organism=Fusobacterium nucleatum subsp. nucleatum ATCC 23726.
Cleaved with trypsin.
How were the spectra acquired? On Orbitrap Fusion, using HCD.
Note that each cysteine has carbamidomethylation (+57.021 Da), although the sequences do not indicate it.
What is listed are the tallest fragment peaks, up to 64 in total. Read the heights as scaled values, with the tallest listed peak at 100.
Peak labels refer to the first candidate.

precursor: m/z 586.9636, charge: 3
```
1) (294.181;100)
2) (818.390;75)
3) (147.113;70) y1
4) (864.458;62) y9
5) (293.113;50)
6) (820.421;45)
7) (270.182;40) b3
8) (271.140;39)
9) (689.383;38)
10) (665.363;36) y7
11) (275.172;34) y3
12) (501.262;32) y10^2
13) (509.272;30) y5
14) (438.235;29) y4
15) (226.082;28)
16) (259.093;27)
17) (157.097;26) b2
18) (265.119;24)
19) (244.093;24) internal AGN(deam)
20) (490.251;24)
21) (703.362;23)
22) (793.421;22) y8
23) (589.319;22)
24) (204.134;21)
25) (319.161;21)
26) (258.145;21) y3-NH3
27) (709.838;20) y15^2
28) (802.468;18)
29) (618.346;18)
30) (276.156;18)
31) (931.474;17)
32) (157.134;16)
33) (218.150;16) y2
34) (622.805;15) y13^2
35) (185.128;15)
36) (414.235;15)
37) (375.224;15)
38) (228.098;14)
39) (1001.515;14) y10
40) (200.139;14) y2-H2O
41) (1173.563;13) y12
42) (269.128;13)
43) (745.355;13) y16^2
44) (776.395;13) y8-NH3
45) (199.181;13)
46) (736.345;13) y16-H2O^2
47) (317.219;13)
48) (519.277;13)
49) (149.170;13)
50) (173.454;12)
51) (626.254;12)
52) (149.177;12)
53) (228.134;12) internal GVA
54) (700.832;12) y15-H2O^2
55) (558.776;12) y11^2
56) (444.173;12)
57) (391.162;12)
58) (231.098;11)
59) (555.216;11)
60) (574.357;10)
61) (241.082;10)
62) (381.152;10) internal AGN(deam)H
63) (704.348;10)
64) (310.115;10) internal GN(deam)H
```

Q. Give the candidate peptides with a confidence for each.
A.
1) GVIASSAGN(deam)HAQGVAYGAK (firm, 99%)

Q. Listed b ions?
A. b2 and b3.

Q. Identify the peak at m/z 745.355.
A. Assignment for m/z 745.355: y16^2, i.e. the last 16 residues (ASSAGNHAQGVAYGAK), charge 2+.

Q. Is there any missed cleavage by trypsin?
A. None were missed.

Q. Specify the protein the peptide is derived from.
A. threonine ammonia-lyase (ilvA, D5RDB3), residues 70 to 88.